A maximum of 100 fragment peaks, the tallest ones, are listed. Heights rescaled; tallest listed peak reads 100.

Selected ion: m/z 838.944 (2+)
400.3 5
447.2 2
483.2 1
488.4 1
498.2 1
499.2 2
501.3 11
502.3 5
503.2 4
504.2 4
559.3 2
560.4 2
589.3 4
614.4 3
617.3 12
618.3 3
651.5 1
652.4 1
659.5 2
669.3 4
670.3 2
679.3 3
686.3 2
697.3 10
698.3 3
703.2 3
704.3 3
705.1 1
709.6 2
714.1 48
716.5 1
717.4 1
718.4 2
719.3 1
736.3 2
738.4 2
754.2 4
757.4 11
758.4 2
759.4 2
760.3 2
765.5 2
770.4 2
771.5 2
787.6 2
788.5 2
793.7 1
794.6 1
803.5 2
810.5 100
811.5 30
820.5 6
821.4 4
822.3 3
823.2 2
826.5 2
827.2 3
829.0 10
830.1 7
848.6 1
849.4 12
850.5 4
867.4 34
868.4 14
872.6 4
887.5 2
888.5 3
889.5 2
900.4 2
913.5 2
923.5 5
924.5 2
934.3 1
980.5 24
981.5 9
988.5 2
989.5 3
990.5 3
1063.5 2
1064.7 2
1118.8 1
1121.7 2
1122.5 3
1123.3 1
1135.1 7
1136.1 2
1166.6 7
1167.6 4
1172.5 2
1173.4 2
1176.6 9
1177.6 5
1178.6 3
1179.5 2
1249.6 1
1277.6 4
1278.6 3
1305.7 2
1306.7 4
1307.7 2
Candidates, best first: {"YSPYWGIPVITPGAR": "99%"}
Modified residues: none
Chemical formula: C81H117N19O20
Theoretical neutral mass: 1675.8722 Da
Explained intensity: 68%
Bond coverage: 9 of 14
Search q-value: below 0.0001
Protein: Atrial natriuretic peptide receptor A (CGI_10023999, K1QGV1)
Taxon: Magallana gigas
Observed mass: 1675.873 Da
Residues the ladder does not order: P3-Y4, P8-V9, P12-R15
Annotation: 400.3 [y4]; 501.3 [y5]; 502.3 [y5 isotope]; 614.4 [y6]; 669.3 [a5]; 679.3 [b5-H2O]; 697.3 [b5]; 698.3 [b5 isotope]; 714.1 [y13++]; 754.2 [b6]; 757.4 [y14++]; 810.5 [y8]; 811.5 [y8 isotope]; 849.4 [b7-H2O]; 850.5 [b7-H2O isotope]; 867.4 [b7]; 868.4 [b7 isotope]; 923.5 [y9]; 924.5 [y9 isotope]; 980.5 [y10]; 981.5 [y10 isotope]; 1063.5 [b9]; 1064.7 [b9 isotope]; 1166.6 [y11]; 1167.6 [y11 isotope]; 1176.6 [b10]; 1177.6 [b10 isotope]; 1277.6 [b11]; 1278.6 [b11 isotope]

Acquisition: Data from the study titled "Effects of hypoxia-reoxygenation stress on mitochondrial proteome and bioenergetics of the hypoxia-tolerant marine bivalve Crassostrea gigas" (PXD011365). Origin (species): Magallana gigas. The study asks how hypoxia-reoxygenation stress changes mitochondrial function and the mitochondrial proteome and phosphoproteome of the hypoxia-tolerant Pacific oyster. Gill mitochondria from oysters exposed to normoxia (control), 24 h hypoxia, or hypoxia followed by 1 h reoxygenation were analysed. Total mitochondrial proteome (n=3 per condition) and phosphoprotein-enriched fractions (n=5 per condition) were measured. Experimental condition: material: gill mitochondria; extract: phosphoprotein-enriched mitochondrial proteins. Cleavage enzyme: trypsin. Expect fragment mass errors of up to 0.5 m/z.